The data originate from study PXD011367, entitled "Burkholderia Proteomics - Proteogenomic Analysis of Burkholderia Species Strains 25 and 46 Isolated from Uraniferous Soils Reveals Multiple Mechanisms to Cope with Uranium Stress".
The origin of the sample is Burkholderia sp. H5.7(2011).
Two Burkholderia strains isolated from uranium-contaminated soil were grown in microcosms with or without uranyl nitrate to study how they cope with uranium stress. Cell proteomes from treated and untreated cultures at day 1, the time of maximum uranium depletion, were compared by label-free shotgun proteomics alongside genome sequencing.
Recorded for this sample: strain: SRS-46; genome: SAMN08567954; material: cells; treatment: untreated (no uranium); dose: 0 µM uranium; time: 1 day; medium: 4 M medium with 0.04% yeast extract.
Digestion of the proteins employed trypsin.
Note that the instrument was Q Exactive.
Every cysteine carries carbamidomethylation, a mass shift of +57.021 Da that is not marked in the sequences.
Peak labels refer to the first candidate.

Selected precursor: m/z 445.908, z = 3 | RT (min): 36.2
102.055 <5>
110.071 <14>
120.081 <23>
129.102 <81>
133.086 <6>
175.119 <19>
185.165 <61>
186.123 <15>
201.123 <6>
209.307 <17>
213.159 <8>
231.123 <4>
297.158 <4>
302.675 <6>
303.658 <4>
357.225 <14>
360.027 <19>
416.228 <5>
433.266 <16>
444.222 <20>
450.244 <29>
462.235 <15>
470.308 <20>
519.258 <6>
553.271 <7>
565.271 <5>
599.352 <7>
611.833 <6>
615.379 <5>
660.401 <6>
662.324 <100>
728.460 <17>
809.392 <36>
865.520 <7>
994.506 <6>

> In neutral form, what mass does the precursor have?
From (m/z − 1.00728) × 3 we get 1334.702 Da.

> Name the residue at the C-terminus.
Arginine [R].

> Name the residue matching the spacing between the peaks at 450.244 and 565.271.
The residue mass of aspartate (D) is 115.027, which matches the gap of 115.027.

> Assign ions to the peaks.
175.119 -> y1 | 450.244 -> y3 | 565.271 -> y4 | 662.324 -> y5 | 809.392 -> y6 | 994.506 -> y8 | 213.159 -> b2 | 553.271 -> y9-H2O^2 | 185.165 -> a2 | 186.123 -> internal GK | 462.235 -> internal EGKF | 102.055 -> Imm-E | 120.081 -> Imm-F

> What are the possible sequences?
#1 LVEGKFPDFQR (secure, 99%)

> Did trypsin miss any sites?
The missed-cleavage count is 1, with no cut after K5.

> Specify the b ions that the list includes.
b2.

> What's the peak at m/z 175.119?
The peak at m/z 175.119 comes from y1, that is, the last residue (R), charge 1+.